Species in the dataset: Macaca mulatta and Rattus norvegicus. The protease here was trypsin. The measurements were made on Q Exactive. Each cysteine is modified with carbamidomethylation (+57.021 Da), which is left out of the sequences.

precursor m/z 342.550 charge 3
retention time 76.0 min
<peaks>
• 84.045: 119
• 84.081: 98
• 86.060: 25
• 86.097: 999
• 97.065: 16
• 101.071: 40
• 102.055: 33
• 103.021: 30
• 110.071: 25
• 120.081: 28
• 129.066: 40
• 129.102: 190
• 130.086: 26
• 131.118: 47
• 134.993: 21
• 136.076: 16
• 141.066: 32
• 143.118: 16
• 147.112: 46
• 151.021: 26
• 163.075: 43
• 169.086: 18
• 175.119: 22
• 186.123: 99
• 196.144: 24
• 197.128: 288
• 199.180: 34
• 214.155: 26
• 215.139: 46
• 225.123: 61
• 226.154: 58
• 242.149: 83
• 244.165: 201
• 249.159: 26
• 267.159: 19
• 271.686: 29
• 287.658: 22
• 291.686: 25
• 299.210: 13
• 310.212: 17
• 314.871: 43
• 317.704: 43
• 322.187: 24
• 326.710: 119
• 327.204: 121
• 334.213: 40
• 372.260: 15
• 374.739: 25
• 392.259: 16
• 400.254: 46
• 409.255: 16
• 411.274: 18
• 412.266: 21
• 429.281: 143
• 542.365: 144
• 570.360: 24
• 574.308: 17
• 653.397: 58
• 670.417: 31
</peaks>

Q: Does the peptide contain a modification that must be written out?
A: The answer is no.

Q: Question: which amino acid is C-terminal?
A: Lysine (K)

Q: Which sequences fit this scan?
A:
* ELIQLGKPK (99%)

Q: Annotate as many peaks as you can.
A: 86.097: immonium L/I; 244.165: y_2+; 129.102: y_1-H2O+; 542.365: y_5+; 429.281: y_4+; 327.204: y_6-NH3++; 84.045: immonium E-H2O; 186.123: GK internal; 84.081: immonium K-NH3; 242.149: IQ internal; 225.123: b_2-H2O+; 226.154: y_2-H2O+; 653.397: y_6-NH3+; 215.139: a_2+; 147.112: y_1+; 101.071: immonium Q; 102.055: a_1+; 670.417: y_6+; 271.686: y_5++; 214.155: IQ-CO internal; 130.086: y_1-NH3+; 411.274: y_4-H2O+; 392.259: y_7++; 372.260: y_3+

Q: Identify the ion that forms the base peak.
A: The ion observed at m/z 86.097 is immonium L/I. It represents the immonium ion of leucine or isoleucine.

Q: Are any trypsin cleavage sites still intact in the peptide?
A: Zero.

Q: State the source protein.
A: Transcription factor A, mitochondrial (TFAM, F7FXP0, Macaca mulatta), residues 148 to 156.

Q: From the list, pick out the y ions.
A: y1, y2, y3, y4, y5, y6 and y7.